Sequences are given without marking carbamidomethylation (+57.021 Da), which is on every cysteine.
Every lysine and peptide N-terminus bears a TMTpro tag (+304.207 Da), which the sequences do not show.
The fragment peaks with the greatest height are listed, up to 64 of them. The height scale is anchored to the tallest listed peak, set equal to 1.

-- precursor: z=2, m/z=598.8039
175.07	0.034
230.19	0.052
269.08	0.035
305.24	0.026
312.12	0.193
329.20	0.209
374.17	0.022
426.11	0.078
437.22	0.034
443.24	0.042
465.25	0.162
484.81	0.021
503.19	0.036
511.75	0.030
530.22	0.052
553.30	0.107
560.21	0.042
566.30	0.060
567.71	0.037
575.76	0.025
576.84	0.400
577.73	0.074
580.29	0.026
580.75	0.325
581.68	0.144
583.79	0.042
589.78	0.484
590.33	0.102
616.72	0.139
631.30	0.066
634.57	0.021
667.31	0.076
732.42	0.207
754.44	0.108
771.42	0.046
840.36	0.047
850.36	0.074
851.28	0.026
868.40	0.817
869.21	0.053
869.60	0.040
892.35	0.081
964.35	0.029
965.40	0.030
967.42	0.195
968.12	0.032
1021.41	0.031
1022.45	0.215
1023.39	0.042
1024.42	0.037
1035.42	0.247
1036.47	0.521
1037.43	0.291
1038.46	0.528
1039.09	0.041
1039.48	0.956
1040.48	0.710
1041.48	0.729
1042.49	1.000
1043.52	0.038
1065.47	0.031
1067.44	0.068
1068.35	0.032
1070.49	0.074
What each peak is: 175.07: y1, 329.20: y3, 443.24: y4, 530.22: y5, 631.30: y6, 732.42: y7, 465.25: b1, 566.30: b2, 667.31: b3, 754.44: b4, 868.40: b5, 965.40: b6, 1022.45: b7, 312.12: y3-17, 850.36: b5-18, 437.22: a1, 589.78: parent-18^2, 851.28: b5-18 M+1, 869.21: b5 M+1, 1023.39: b7 M+1
Hits:
1. CTTSNPGR, probability 99%
Modifications: only the fixed ones
Formula: C41[13C]7H82N14[15N]2O17S
Mass error: -0.6 ppm
Matched intensity: 28%
Cleavages seen: 7 of 7
Observed mass: 1195.593 Da

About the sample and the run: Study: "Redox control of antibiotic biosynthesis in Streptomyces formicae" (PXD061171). Organism(s): Streptomyces formicae. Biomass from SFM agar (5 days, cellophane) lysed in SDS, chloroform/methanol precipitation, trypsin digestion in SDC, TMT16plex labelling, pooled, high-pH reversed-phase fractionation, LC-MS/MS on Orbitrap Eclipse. Experimental condition: material: whole-cell biomass; medium: SFM agar; time: 5 days growth. The digestion used trypsin. MS/MS on Orbitrap Eclipse, fragmentation by CID. Low-resolution MS/MS; allow 0.5 m/z on fragment masses.